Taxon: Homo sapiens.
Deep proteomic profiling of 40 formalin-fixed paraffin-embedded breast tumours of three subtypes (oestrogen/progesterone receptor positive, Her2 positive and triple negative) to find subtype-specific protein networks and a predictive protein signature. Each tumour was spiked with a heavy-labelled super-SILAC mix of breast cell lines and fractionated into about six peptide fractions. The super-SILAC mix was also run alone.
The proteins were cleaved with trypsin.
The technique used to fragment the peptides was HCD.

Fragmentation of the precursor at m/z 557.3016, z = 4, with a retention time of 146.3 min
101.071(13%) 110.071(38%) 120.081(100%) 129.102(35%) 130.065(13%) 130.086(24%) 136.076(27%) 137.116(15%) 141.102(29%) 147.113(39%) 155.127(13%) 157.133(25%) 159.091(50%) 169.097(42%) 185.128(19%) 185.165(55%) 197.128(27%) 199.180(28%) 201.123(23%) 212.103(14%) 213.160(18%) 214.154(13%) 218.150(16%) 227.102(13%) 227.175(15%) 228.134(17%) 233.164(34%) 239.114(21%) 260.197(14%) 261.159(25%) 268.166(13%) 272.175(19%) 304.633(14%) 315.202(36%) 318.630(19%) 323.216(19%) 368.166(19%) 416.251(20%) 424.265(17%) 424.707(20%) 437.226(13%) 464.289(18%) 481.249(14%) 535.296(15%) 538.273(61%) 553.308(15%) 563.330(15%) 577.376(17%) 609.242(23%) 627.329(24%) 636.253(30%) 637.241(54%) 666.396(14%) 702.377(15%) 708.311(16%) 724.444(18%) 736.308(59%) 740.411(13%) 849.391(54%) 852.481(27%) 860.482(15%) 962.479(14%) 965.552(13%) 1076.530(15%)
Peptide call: QLC[Carbamidomethyl]DHVLLNPAIWIHTPAK
How sure: 0.90
Modified residues: carbamidomethylation on C3 | Theoretical neutral mass: 2225.1779 Da | Share of listed intensity explained: 65% | Backbone bonds with an ion: 8 of 18 | Protein match: Lipopolysaccharide-responsive and beige-like anchor protein (LRBA, P50851) | Protein's organism: Homo sapiens | Residues the ladder does not order: Q1-A11
Ion assignments: 101.071 = a1; 110.071 = imm H; 129.102 = y1-H2O; 130.086 = y1-NH3; 141.102 = int(PA-CO); 147.113 = y1; 157.133 = int(AI-CO); 159.091 = imm W; 169.097 = int(PA); 185.128 = int(AI); 185.165 = int(VL-CO); 199.180 = int(LL-CO); 201.123 = y2-NH3; 212.103 = int(NP); 213.160 = int(VL); 214.154 = a2; 218.150 = y2; 227.175 = int(LL); 228.134 = int(LN); 239.114 = int(HT); 315.202 = y3; 318.630 = b5-H2O^2; 368.166 = b6-H2O^2; 416.251 = y4; 424.707 = b7-H2O^2; 437.226 = int(WIH); 481.249 = b8-H2O^2; 535.296 = y5-H2O; 538.273 = b9-H2O^2; 553.308 = y5; 636.253 = b5-H2O; 637.241 = b5-NH3; 666.396 = y6; 736.308 = b6-NH3; 849.391 = b7-NH3; 852.481 = y7; 962.479 = b8-NH3; 965.552 = y8